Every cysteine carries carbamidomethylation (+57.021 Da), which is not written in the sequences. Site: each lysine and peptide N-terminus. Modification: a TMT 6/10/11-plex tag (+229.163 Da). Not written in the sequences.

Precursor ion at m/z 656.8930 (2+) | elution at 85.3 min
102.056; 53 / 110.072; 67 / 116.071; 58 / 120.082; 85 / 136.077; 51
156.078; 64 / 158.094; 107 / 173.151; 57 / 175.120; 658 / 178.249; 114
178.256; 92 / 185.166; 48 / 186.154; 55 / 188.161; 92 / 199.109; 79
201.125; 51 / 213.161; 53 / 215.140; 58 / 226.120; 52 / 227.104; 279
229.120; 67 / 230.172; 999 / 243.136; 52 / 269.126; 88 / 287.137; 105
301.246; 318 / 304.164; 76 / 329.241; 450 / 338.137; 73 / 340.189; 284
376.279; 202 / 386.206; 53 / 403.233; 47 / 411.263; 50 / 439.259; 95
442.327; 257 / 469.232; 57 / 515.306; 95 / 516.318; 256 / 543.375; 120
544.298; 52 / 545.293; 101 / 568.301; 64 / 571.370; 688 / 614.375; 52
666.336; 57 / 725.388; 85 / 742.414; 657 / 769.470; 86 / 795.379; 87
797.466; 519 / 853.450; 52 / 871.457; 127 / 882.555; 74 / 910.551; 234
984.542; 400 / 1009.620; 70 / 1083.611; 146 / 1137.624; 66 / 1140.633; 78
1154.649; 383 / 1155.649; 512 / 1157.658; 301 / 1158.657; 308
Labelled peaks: 102.06: imm. E; 158.09: y1-NH3; 175.12: y1; 185.17: internal LV-CO; 199.11: internal EP-CO; 201.13: internal VE-CO; 213.16: internal LV; 215.14: internal LE-CO; 227.10: internal EP; 229.12: internal VE; 230.17: intact tag; 243.14: internal LE; 287.14: y2-NH3; 301.25: a1; 304.16: y2; 329.24: b1; 340.19: internal LEP; 386.21: y3-NH3; 403.23: y3; 439.26: internal PELV; 442.33: b2; 469.23: internal LEPE; 516.32: y4; 543.38: a3; 568.30: internal PELVE; 571.37: b3; 725.39: y6-NH3; 742.41: y6; 769.47: a5; 797.47: b5; 853.45: y7-H2O; 871.46: y7; 882.56: a6; 910.55: b6; 984.54: y8; 1009.62: b7
Assignment: VLEPELVER, probability 99%
Mass error: +8.6 ppm
Explained intensity: 69%
Cleavages seen: 7 of 8
Protein match: Cell divisionFtsK/SpoIIIE (Dhaf_3131, B8G093)
Residues: 230-238
Organism: Desulfitobacterium hafniense
Order taken from the database: P4-E5

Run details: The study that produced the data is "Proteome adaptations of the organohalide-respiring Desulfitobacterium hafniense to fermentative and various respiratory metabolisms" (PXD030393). Material from Desulfitobacterium hafniense DCB-2 was analysed. Experimental condition: strain: DCB-2; material: cells; extract: OFF-Gel peptide fraction; fraction: 01. Proteolysis: trypsin. MS2 spectra: HCD, acquired on Orbitrap Fusion Lumos.